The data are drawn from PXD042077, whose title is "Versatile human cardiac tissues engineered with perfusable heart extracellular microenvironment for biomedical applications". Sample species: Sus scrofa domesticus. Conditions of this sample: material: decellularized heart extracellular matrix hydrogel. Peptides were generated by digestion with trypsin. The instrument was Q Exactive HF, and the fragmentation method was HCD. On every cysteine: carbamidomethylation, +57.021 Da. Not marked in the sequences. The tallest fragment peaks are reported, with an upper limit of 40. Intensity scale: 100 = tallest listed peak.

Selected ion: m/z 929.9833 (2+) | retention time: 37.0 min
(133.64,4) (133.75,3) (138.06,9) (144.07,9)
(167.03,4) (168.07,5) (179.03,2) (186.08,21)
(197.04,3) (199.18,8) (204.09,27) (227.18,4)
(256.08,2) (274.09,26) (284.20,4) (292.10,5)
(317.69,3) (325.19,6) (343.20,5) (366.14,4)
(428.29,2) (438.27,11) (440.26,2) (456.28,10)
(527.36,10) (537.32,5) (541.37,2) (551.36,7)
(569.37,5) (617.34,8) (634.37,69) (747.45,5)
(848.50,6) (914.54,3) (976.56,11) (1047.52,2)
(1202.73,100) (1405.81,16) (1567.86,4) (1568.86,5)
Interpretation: IIGAT(+656.23)IPPPPAR
P(correct): 0.90
Runners-up: none found
Molecular formula: C81H135N17O32
Calculated mass: 1857.9459 Da
Matched intensity: 89%
Bond coverage: 7 of 11
Measured neutral mass: 1857.952 Da
Residues whose order the peaks leave open: P9-R12
Peak annotations: 440.26 is y4 | 537.32 is y5 +P | 634.37 is y6 +P | 317.69 is y6++ | 747.45 is y7 +I | 848.50 is y8 +T | 976.56 is y10 +GA | 227.18 is b2 +II | 284.20 is b3 +G | 456.28 is b5 +AT | 569.37 is b6 +I | 617.34 is y6-NH3 | 438.27 is b5-H2O | 551.36 is b6-H2O | 199.18 is a2 | 428.29 is a5 | 541.37 is a6 | 138.06 is HexNAc fragment oxonium | 144.07 is HexNAc fragment oxonium | 168.07 is HexNAc-2H2O oxonium | 186.08 is HexNAc-H2O oxonium | 204.09 is HexNAc oxonium | 274.09 is NeuAc-H2O oxonium | 292.10 is NeuAc oxonium | 366.14 is HexHexNAc oxonium | 1202.73 is Y0 | 1405.81 is Y1 | 343.20 is int(IGAT)